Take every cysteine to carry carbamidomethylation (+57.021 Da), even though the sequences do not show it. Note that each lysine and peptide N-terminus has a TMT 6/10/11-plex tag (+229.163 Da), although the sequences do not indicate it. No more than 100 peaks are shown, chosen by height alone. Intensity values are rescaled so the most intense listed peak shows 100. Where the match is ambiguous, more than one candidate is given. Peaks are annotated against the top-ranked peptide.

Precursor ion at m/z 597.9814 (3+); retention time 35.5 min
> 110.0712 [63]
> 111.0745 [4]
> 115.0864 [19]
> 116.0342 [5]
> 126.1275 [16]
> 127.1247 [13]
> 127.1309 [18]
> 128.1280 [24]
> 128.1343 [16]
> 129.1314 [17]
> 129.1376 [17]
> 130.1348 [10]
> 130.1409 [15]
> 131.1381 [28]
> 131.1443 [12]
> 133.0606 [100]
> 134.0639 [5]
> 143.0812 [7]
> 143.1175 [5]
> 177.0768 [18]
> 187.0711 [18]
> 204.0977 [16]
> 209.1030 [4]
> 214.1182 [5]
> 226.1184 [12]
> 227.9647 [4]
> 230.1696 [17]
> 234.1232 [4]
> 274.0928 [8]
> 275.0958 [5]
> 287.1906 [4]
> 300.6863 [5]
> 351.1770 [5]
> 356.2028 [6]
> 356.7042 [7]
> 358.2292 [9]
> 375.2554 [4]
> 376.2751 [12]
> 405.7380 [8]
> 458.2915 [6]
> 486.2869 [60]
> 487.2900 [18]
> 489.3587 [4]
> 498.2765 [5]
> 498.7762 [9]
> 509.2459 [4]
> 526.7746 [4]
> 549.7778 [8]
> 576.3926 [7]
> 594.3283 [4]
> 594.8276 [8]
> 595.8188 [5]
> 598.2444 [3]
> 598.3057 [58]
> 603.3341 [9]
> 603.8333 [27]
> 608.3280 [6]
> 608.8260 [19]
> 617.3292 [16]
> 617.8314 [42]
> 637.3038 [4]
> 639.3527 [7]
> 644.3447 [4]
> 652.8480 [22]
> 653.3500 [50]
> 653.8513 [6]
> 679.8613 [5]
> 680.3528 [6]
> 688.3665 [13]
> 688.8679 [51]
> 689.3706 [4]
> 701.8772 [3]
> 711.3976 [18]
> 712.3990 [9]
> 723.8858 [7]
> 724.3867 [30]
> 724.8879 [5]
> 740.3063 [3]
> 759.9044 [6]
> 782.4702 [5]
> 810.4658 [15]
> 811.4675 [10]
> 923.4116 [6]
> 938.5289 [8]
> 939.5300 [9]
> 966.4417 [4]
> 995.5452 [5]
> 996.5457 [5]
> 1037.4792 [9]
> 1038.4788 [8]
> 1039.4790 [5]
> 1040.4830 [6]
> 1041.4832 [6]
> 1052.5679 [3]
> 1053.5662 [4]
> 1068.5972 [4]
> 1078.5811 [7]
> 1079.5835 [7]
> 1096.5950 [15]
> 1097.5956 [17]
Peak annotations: 133.0606 = y1 +N, 204.0977 = y2 +A, 287.1906 = b1 +G, 358.2292 = b2 +A, 486.2869 = b3 +Q, 711.3976 = b5 +PQ, 810.4658 = b6 +V, 938.5289 = b7 +Q, 995.5452 = b8 +G, 1096.5950 = b9 +T, 617.3292 = b10++ +H, 652.8480 = b11++ +A, 688.3665 = b12++ +A, 723.8858 = b13++ +A, 116.0342 = y1-NH3, 187.0711 = y2-NH3, 1078.5811 = b9-H2O, 608.3280 = b10-H2O++, 458.2915 = a3, 782.4702 = a6, 1068.5972 = a9, 115.0864 = internal-AA-CO, 143.0812 = internal-AA, 209.1030 = internal-HA, 214.1182 = internal-AAA, 226.1184 = internal-QP, 351.1770 = internal-HAAA, 110.0712 = imm H, 230.1696 = intact tag, 126.1275 = reporter ion, 127.1247 = reporter ion, 127.1309 = reporter ion, 128.1280 = reporter ion, 128.1343 = reporter ion, 129.1314 = reporter ion, 129.1376 = reporter ion, 130.1348 = reporter ion, 130.1409 = reporter ion, 131.1381 = reporter ion, 131.1443 = reporter ion, 111.0745 = imm H isotope, 134.0639 = y1 isotope, 487.2900 = b3 isotope, 712.3990 = b5 isotope, 811.4675 = b6 isotope, 939.5300 = b7 isotope, 996.5457 = b8 isotope, 1079.5835 = b9-H2O isotope, 1097.5956 = b9 isotope
Interpretation: GAQPQVQGTHAAAAAAN - 99%
Monoisotopic mass: 1790.9226 Da
Backbone bonds with an ion: 14 of 16
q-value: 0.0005
Protein's organism: Drosophila melanogaster
Peptide ends: one end was not made by the enzyme
Residues the ladder does not order: P4-Q5

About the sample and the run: Sample from Drosophila melanogaster. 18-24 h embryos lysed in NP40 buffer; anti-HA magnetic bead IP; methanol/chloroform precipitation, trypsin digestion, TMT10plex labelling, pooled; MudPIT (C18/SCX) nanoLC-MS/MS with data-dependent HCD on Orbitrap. Recorded for this sample: material: embryos; time: 18-24 h after egg laying; extract: anti-HA immunoprecipitation; mixed conditions: BRWD3-HA IP and Oregon-R control IP, 3 replicates each. Digestion was done with trypsin. Recorded with HCD fragmentation (instrument: Orbitrap Fusion).